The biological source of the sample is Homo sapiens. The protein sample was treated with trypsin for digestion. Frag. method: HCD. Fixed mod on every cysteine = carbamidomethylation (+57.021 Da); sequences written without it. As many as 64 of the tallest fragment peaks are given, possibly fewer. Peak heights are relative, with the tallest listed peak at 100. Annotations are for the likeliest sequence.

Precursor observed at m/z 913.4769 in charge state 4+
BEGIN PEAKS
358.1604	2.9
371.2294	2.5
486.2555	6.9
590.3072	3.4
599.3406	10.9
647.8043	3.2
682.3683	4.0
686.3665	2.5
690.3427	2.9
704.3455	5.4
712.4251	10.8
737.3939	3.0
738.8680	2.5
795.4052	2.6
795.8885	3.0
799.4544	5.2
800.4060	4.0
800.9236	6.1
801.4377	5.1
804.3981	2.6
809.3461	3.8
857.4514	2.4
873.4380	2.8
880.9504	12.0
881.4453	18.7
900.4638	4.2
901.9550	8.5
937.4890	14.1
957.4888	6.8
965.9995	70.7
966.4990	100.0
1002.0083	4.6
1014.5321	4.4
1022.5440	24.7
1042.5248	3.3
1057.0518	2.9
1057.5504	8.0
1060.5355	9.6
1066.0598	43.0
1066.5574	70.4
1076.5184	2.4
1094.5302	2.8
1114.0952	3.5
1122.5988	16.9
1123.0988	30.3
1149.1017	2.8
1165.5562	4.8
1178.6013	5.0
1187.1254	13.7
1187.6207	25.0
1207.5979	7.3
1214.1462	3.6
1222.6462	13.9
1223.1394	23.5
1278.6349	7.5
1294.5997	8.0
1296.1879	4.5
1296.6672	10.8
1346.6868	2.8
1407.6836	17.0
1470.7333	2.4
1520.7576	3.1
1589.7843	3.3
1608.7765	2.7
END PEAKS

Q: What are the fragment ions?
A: y13^2 800.9236, y14^2 +C 880.9504, y15^2 +L 937.4890, y16^2 +G 965.9995, y17^2 +L 1022.5440, y18^2 +S 1066.0598, y19^2 +L 1122.5988, y20^2 +E 1187.1254, y21^2 +A 1222.6462, y22^2 +F 1296.1879, y23^2 +T 1346.6868, b3 +LKE 371.2294, b4 +D 486.2555, b5 +I 599.3406, b6 +L 712.4251, b7 +S 799.4544, b9 +CT 1060.5355, b10 +F 1207.5979, b11 +A 1278.6349, b12 +E 1407.6836, b12^2 704.3455, b13 +L 1520.7576, b14^2 +S 804.3981, y6-H2O 682.3683, y16-NH3^2 957.4888, y18-H2O^2 1057.0518, y18-NH3^2 1057.5504, y19-NH3^2 1114.0952, y20-NH3^2 1178.6013, b9-H2O 1042.5248, b14-H2O 1589.7843, b14-H2O^2 795.4052, b14-NH3^2 795.8885, int(EDI) 358.1604, y14^2 iso1 881.4453, y16^2 iso1 966.4990, y18^2 iso1 1066.5574, y19^2 iso1 1123.0988, y20^2 iso1 1187.6207, y21^2 iso1 1223.1394

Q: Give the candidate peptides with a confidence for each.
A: LKEDILSCTFAELSLGLCQFIQEVRRPNGEK, 99%

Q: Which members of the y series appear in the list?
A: y13, y14, y15, y16, y17, y18, y19, y20, y21, y22 and y23.

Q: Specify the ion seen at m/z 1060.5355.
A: m/z 1060.5355 corresponds to b9, i.e. the first 9 residues (LKEDILSCT), charge 1+.